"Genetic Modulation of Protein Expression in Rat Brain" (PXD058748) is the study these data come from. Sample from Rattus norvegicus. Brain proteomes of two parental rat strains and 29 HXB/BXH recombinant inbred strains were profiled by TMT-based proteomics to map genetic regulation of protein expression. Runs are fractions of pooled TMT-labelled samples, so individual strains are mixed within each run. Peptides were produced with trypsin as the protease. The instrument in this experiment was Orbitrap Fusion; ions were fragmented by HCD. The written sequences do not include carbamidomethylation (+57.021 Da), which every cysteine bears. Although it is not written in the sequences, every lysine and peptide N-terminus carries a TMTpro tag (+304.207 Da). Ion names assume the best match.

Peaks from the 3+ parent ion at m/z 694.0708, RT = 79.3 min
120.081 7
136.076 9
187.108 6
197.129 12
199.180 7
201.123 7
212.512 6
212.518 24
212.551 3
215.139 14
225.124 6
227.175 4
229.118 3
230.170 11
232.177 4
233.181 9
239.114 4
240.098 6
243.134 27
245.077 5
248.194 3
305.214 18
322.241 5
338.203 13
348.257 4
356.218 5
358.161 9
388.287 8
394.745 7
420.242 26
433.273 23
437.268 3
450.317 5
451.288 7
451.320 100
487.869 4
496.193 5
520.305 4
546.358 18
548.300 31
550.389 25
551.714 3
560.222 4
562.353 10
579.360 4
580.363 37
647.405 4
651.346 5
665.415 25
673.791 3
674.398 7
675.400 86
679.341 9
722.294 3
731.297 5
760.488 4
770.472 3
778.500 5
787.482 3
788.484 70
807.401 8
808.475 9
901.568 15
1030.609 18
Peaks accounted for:
451.320	y1
580.363	y2
808.475	y4
433.273	b1
546.358	b2
675.400	b3
788.484	b4
901.568	b5
1030.609	b6
562.353	y2-H2O
770.472	b4-H2O
647.405	a3
760.488	a4
199.180	internal IL-CO
201.123	internal DL-CO
215.139	internal IE-CO
225.124	internal IE-H2O
227.175	internal IL
229.118	internal DL
243.134	internal IE
245.077	internal ED
356.218	internal IEI
358.161	internal LED
305.214	cleaved tag
Top candidate: QIEILELEDLEK
Confidence: 99%
Modifications: only the fixed ones
Bonds covered: 9 of 11
Species: Rattus norvegicus
Residues the ladder does not order: L7-E8, D9-L10